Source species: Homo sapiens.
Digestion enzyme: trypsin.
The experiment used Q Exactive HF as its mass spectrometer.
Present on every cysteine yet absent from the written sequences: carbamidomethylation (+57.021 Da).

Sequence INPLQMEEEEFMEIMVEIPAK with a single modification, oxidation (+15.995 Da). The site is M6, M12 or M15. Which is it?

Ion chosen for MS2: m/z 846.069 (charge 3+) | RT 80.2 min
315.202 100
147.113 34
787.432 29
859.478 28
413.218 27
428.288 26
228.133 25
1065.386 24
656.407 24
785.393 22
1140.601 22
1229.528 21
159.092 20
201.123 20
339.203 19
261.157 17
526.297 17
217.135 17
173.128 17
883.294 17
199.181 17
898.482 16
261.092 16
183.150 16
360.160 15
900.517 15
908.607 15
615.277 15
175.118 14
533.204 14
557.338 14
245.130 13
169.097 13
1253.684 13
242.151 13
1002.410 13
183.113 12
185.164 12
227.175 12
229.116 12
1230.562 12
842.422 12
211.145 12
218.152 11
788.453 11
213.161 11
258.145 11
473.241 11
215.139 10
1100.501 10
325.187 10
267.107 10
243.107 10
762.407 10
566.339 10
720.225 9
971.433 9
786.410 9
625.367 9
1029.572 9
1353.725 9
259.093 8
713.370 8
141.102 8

Site: M6. Peptide: INPLQM[Oxidation]EEEEFMEIMVEIPAK. Take b7 at 842.422, b9 at 1100.501 and b10 at 1229.528: this evidence fits M6 and not M12. Compatible with y7 at 787.432, y8 at 900.517 and b10 at 1229.528: M6. Not compatible: M15.

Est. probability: 0.99
Assigned peaks: 315.202 (y3) | 147.113 (y1) | 787.432 (y7) | 428.288 (y4) | 228.133 (b2) | 656.407 (y6) | 1229.528 (b10) | 201.123 (y2-17) | 339.203 (internal-PLQ) | 360.160 (internal-MVE) | 900.517 (y8) | 557.338 (y5) | 842.422 (b7) | 218.152 (y2) | 1100.501 (b9) | 325.187 (b3) | 566.339 (b5) | 971.433 (b8) | 1029.572 (y9) | 713.370 (b6)
Further peaks fit a co-eluting peptide: M[Oxidation]PCAEDYLSVVLNQLCVLHEK/3 at m/z 845.41, with 413.218 (y3) | 526.297 (y4) | 625.367 (y5) | 883.294 (b7) | 898.482 (y7)